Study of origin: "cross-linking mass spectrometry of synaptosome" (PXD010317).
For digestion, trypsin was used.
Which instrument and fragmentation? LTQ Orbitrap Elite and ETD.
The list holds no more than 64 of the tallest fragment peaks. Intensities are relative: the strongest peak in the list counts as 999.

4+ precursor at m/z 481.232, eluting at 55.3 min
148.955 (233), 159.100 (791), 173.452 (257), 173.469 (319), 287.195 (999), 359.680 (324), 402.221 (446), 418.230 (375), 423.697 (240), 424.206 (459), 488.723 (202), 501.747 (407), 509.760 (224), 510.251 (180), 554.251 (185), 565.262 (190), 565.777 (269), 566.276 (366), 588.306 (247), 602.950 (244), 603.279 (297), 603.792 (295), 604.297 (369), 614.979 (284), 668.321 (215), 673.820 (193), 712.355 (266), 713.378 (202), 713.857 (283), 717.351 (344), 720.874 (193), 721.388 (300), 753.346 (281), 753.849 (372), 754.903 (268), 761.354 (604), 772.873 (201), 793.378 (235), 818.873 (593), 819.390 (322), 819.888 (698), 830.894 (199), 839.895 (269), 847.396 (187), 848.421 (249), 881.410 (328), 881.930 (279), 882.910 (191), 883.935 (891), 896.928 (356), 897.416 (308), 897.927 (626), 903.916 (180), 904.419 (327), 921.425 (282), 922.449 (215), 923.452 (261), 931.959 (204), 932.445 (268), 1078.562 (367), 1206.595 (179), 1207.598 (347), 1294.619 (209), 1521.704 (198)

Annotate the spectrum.
z2 = 287.20; z3 = 402.22; c4 = 418.23; z6(2+) = 423.70; z7(2+) = 501.75; c5 = 565.26; z8(2+) = 565.78; z8(2+) 13C = 566.28; z4 = 588.31; z14(3+) = 602.95; z14(3+) 13C = 603.28; c10(2+) = 603.79; c10(2+) 13C = 604.30; c11(2+) = 668.32; z5 = 717.35; z11(2+) = 753.35; z11(2+) 13C = 753.85; c12(2+) = 761.35; c7 = 793.38; c13(2+) = 818.87; z6+1 = 847.40; c14(2+) = 896.93; z14(2+) = 903.92; z14(2+) 13C = 904.42; c8 = 921.43; c10 = 1206.60; c12 = 1521.70

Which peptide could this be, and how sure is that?
VEATM(ox)VEQREEWDRK
Probability correct: 99%

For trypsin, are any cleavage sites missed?
2 skipped, after R9 and R14.

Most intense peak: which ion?
The peak at m/z 287.195 is z2: the last 2 residues (RK), charge 1+.

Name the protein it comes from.
Small ribosomal subunit protein uS5m (Mrps5, Q99N87), residues 170 to 184.